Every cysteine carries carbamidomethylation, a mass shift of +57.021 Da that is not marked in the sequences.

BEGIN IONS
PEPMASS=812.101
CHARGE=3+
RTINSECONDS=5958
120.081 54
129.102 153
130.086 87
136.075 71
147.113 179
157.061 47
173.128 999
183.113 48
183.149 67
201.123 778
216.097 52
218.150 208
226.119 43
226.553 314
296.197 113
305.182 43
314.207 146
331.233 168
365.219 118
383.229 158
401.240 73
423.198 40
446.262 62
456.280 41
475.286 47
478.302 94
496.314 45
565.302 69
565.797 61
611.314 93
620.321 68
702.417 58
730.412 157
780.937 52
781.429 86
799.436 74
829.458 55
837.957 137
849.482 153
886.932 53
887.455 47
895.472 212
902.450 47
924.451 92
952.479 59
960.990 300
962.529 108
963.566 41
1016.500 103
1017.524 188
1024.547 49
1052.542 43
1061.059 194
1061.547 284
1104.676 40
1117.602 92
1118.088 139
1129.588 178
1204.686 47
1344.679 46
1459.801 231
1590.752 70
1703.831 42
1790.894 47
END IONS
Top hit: SILSLMDNTPEEIRYLLDIAK
Confidence: firm, 99%
Close rivals: none in contention
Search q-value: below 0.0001 | Source protein: Ornithine carbamoyltransferase (argF, H9UC34) | Residues: 9-29 | Taxon: Fervidobacterium pennivorans
Interpreted peaks: 173.128: a2+; 201.123: b2+; 960.990: y16++; 1459.801: y12+; 895.472: y15++; 218.150: y2+; 1061.059: y18++; 1017.524: y17++; 147.113: y1+; 331.233: y3+; 383.229: b4-H2O+; 730.412: y12++; 129.102: y1-H2O+; 314.207: b3+; 837.957: y14++; 296.197: b3-H2O+; 1117.602: y19++; 130.086: y1-NH3+; 401.240: b4+; 136.075: Y immonium; 446.262: y4+; 952.479: y16-NH3++; 216.097: internal-NT; 780.937: y13++; 183.113: b2-H2O+; 496.314: b5-H2O+; 1052.542: b18++; 1104.676: y9+

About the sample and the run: Sample from Fervidobacterium pennivorans DSM 9078. Sample details: strain: DSM 9078; genome: CP003260. The digesting enzyme was trypsin. The experiment used Orbitrap Exploris 480 as its mass spectrometer.